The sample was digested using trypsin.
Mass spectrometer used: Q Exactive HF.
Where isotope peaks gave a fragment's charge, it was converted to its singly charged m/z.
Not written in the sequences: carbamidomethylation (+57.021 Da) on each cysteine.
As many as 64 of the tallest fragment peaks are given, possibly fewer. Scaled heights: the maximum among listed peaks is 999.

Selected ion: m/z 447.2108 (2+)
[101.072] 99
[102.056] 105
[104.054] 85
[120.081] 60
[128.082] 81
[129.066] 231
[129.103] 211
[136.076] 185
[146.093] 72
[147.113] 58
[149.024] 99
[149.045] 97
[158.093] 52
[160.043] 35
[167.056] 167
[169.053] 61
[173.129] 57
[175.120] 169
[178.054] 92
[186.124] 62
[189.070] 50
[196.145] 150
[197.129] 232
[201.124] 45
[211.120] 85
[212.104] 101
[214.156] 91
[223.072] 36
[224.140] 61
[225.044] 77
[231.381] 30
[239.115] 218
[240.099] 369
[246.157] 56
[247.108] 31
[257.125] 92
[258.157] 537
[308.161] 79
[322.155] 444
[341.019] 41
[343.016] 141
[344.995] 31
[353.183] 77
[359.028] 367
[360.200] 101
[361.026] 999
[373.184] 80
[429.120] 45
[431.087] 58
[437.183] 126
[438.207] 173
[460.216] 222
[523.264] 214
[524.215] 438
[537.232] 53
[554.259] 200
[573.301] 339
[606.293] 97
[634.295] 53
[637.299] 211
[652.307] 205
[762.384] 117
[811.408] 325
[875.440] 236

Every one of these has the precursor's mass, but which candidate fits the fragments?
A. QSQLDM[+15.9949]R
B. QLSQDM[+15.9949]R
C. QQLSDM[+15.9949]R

C.

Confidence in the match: 0.99
Annotation:
- 101.072: a1
- 104.054: immonium M
- 158.093: y1-NH3
- 175.120: y1
- 239.115: b2-H2O
- 240.099: b2-NH3
- 257.125: b2
- 258.157: y2-CH4SO
- 322.155: y2
- 353.183: b3-NH3
- 373.184: y3-CH4SO
- 437.183: y3
- 438.207: prec-H2O++
- 460.216: y4-CH4SO
- 524.215: y4
- 554.259: b5-H2O
- 573.301: y5-CH4SO
- 637.299: y5